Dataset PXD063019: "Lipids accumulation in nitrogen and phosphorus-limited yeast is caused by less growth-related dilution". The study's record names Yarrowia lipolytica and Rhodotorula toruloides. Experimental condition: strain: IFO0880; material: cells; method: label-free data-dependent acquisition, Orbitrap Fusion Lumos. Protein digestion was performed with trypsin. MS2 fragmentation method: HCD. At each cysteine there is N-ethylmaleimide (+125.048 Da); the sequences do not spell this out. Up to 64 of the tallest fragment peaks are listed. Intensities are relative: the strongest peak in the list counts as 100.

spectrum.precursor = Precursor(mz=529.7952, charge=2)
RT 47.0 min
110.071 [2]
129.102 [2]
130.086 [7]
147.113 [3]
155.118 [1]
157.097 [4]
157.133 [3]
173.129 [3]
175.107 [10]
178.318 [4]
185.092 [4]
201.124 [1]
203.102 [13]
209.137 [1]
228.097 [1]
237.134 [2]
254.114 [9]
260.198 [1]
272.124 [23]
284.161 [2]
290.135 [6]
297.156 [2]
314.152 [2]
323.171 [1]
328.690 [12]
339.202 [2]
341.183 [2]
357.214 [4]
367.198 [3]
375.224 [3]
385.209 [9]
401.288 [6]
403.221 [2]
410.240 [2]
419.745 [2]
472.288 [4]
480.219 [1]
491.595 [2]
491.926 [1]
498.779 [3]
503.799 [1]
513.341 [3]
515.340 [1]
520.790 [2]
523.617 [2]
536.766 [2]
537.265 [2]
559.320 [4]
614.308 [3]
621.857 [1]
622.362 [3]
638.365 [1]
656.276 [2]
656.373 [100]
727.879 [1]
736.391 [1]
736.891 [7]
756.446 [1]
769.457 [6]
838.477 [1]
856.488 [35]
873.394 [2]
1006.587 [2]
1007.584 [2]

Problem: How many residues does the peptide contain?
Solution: The peptide is 10 residues long.

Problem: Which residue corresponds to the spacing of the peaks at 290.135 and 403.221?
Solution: The gap comes to 113.086. The residue that fits is leucine or isoleucine (L/I), residue mass 113.084.

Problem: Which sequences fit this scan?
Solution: TTSLPSPLSR
Confidence in the match: confident, 99%

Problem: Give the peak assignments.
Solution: y4+ at 472.288; y5+ at 559.320; y6+ at 656.373; y6++ at 328.690; y7+ at 769.457; y8+ at 856.488; b2+ at 203.102; b3+ at 290.135; b4+ at 403.221; y6-H2O+ at 638.365; y8-H2O+ at 838.477; y8-H2O++ at 419.745; b2-H2O+ at 185.092; b3-H2O+ at 272.124; b4-H2O+ at 385.209; a2+ at 175.107; a4+ at 375.224; p-H2O++ at 520.790; int SL-CO at 173.129; int SL at 201.124

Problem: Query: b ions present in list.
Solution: b2, b3 and b4.

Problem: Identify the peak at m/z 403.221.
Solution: m/z 403.221 is identified as b4+, representing the first 4 residues (TTSL), charge 1+.